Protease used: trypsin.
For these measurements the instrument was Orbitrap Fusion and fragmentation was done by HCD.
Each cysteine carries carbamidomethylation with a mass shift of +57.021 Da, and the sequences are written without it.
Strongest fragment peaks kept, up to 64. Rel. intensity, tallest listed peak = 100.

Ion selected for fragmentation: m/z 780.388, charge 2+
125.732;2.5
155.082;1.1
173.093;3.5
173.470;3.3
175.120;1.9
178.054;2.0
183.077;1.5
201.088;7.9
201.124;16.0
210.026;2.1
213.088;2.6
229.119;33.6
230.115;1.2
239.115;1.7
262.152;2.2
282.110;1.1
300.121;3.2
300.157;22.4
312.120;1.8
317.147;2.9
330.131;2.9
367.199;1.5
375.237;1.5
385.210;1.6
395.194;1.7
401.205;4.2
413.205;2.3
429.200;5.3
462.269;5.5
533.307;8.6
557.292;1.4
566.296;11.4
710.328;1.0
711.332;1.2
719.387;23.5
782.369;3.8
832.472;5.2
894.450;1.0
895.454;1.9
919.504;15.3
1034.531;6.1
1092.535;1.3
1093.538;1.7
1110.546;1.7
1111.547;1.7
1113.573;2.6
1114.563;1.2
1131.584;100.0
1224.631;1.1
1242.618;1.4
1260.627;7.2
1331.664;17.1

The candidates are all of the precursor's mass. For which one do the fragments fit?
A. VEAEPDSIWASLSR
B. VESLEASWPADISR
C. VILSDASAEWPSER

A
b and y ion matches: 16 for A, 5 for B and 1 for C.

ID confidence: 99%
Fragment assignments:
| m/z | ion |
|---|---|
| 175.120 | y1 |
| 262.152 | y2 |
| 375.237 | y3 |
| 462.269 | y4 |
| 533.307 | y5 |
| 719.387 | y6 |
| 832.472 | y7 |
| 919.504 | y8 |
| 1034.531 | y9 |
| 1131.584 | y10 |
| 566.296 | y10++ |
| 1260.627 | y11 |
| 1331.664 | y12 |
| 229.119 | b2 |
| 300.157 | b3 |
| 429.200 | b4 |
| 1113.573 | y10-H2O |
| 1114.563 | y10-NH3 |
| 557.292 | y10-H2O++ |
| 1242.618 | y11-H2O |
| 201.124 | a2 |
| 401.205 | a4 |
| 173.093 | int EA-CO |
| 183.077 | int EA-H2O |
| 201.088 | int EA |
| 213.088 | int PD |
| 282.110 | int PDS-H2O |
| 300.121 | int PDS |
| 312.120 | int EAE-H2O |
| 330.131 | int EAE |
| 413.205 | int PDSI |